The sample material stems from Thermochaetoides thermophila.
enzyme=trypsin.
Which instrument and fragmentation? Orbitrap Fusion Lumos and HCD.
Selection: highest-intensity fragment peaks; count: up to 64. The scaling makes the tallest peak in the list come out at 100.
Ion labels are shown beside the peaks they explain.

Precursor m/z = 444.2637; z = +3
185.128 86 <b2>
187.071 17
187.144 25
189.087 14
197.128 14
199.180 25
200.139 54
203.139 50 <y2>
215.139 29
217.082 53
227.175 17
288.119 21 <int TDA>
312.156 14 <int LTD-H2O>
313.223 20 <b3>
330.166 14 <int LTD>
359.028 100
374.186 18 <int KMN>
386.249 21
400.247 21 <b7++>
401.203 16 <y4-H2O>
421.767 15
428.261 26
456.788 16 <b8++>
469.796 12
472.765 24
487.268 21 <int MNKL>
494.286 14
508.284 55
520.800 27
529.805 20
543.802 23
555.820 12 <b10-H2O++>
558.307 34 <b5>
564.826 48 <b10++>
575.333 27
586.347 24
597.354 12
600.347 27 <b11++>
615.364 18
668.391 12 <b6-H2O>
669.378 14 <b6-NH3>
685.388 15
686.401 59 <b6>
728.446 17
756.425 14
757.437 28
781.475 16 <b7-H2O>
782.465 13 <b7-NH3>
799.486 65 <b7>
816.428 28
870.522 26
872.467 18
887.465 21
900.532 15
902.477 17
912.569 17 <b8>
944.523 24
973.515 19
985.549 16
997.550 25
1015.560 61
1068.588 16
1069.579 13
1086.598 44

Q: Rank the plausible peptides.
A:
- IAKMNKLLTDAL: 99%